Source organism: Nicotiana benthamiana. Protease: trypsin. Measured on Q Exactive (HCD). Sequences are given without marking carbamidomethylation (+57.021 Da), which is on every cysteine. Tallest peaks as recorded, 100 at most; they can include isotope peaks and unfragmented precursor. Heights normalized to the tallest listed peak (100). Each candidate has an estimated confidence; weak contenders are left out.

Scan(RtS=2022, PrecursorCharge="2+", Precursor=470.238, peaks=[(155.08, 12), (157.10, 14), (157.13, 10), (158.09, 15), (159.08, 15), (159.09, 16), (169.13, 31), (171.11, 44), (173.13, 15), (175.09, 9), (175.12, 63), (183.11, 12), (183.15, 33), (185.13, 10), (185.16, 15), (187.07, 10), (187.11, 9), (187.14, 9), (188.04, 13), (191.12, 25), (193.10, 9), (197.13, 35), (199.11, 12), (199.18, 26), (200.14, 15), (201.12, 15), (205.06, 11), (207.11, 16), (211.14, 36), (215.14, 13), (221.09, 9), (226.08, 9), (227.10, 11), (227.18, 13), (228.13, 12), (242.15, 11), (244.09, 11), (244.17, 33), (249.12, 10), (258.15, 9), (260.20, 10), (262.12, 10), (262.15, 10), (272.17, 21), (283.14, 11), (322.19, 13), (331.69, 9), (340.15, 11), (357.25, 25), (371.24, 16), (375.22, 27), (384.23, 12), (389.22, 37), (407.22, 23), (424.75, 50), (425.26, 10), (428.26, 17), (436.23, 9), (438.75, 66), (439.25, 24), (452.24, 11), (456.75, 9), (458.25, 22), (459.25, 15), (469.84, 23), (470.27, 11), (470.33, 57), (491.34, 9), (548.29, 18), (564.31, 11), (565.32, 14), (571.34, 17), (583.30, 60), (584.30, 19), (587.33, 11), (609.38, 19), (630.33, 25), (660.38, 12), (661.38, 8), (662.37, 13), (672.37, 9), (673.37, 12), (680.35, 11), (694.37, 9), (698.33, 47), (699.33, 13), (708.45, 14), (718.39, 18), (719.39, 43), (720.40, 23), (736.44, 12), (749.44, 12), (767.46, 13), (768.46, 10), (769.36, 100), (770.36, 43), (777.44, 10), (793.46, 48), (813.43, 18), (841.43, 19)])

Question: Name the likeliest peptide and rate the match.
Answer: GLADFNFR 0.99

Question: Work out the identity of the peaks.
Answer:
  158.09 y1-NH3
  171.11 b2
  175.12 y1
  242.15 b3
  322.19 y2
  436.23 y3
  583.30 y4
  584.30 y4 M+1
  698.33 y5
  699.33 y5 M+1
  769.36 y6
  770.36 y6 M+1

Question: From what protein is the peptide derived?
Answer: Uncharacterized aarF domain-containing protein kinase At4g31390, chloroplastic-like (LOC104239905, A0A1U7Y2E0, Nicotiana sylvestris), residues 349 to 356 (shared; other genes: 2).

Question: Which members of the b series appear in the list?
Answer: b2 and b3.